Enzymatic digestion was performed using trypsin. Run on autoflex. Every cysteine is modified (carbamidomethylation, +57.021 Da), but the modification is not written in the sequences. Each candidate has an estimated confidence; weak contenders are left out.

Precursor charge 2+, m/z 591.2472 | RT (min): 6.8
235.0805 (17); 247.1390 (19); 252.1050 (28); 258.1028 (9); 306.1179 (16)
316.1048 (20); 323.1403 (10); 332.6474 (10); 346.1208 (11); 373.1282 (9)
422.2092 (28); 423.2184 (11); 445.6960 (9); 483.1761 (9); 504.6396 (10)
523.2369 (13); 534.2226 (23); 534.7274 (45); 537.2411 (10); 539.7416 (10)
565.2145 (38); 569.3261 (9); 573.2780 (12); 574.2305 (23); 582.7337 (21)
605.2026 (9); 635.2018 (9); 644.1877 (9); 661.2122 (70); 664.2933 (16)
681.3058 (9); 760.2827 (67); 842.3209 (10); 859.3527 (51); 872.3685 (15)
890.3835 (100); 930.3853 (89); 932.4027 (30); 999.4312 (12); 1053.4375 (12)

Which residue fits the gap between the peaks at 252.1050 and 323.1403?
The residue mass of alanine (A) is 71.0371, which matches the gap of 71.0353.

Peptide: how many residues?
10 residues.

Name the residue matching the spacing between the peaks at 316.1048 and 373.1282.
The spacing of 57.0234 matches glycine (G), whose residue mass is 57.0215.

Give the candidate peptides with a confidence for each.
NHAVVCQGCH (99%)

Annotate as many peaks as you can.
316.1048 [y2], 373.1282 [y3], 661.2122 [y5], 760.2827 [y6], 859.3527 [y7], 930.3853 [y8], 534.2226 [y9++], 252.1050 [b2], 323.1403 [b3], 422.2092 [b4], 681.3058 [b6], 483.1761 [y4-H2O], 644.1877 [y5-NH3], 842.3209 [y7-NH3], 235.0805 [b2-NH3], 306.1179 [b3-NH3], 664.2933 [b6-NH3], 332.6474 [b6-NH3++], 582.7337 [prec-NH3++]

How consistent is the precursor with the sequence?
Calculated m/z 591.2506 implies an error of -5.7 ppm.